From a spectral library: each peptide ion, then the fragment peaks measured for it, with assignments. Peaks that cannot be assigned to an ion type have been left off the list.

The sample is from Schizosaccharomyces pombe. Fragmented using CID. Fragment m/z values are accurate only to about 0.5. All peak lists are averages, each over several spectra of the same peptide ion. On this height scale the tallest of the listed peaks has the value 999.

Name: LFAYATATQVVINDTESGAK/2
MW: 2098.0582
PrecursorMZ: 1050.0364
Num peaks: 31
592.30 107 y6
707.40 203 y7
720.40 122 b7-H2O
803.40 101 y8-H2O or y16++
821.40 999 y8
822.30 211 y8 isotope
934.50 672 y9
935.50 180 y9 isotope
949.50 115 b9-H2O
967.40 164 b9
1033.50 675 y10
1034.70 205 y10 isotope
1132.50 466 y11
1133.70 97 y11 isotope
1147.60 184 b11-H2O
1148.50 90 b11-H2O isotope
1165.60 233 b11
1166.50 110 b11 isotope
1243.60 93 y12-NH3
1260.60 421 y12
1261.60 125 y12 isotope
1278.50 387 b12
1279.50 140 b12 isotope
1361.70 275 y13
1362.50 103 y13 isotope
1392.70 104 b13
1432.50 123 y14
1507.80 88 b14
1533.80 136 y15
1609.00 90 b15
1737.90 96 b16
P(correct): 0.99

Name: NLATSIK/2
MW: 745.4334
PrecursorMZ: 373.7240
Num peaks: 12
147.20 35 y1
200.20 307 a2
228.10 263 b2
299.20 46 b3
329.30 22 y3-H2O
347.20 90 y3
364.50 581 prec-H2O++
448.30 94 y4
501.40 21 y5-H2O
502.30 29 y5-NH3
519.30 999 y5
520.30 39 y5 isotope
P(correct): 0.99

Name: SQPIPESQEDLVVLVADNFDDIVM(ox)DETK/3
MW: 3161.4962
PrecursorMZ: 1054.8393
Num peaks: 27
426.30 228 b4 or y7++
492.20 221 y4
639.30 732 y5
738.40 731 y6
768.30 384 b14++
818.00 536 b15++
853.50 239 b16++
871.00 219 y15++
920.40 180 y16++
966.40 355 y8
1041.40 786 b19++
1081.40 430 y9
1228.40 223 y10
1262.80 999 b23++
1323.60 484 b12
1324.40 188 b12 isotope
1336.30 477 b24++
1342.50 210 y11
1369.20 584 y24++
1422.60 515 b13
1457.70 579 y12
1458.40 392 b26++
1474.30 562 y26++
1508.50 343 b27++
1528.60 362 y13
1535.60 300 b14
1616.70 190 b15-H2O
P(correct): 0.99

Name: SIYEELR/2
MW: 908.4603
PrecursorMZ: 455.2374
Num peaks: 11
173.10 186 a2
201.10 130 b2
288.30 23 y2
355.20 97 y5++
364.20 18 b3
417.30 33 y3
446.20 46 prec-H2O++
546.30 73 y4
622.20 11 b5
709.30 999 y5
710.40 43 y5 isotope
P(correct): 0.98